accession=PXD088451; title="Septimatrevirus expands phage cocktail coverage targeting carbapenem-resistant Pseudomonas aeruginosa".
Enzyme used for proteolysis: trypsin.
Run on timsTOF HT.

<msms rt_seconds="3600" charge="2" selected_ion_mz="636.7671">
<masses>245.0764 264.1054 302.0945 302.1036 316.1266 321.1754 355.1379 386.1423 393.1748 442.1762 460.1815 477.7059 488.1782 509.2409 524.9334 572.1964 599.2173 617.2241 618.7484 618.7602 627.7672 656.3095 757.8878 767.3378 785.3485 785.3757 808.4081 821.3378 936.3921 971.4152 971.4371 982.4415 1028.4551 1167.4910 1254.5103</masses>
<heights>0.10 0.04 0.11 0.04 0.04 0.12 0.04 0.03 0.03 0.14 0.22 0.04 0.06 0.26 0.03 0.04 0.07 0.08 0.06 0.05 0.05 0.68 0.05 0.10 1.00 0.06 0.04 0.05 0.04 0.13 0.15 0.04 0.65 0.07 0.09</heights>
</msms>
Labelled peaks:
y3: 321.1754
y5: 509.2409
y6: 656.3095
y7: 785.3485
y7++: 393.1748
y8: 971.4371
y9: 1028.4551
b2: 245.0764
b3: 302.0945
b4: 488.1782
b5: 617.2241
y7-H2O: 767.3378
y8-NH3++: 477.7059
b5-H2O: 599.2173
a4: 460.1815
p-H2O++: 627.7672
Peptide call: DEGWEFGMSSK (99%)
Mods: none | Elemental formula: C55H77N13O20S | Calculated mass: 1271.5129 Da | Precursor mass error: +5.3 ppm | Matched intensity: 77% | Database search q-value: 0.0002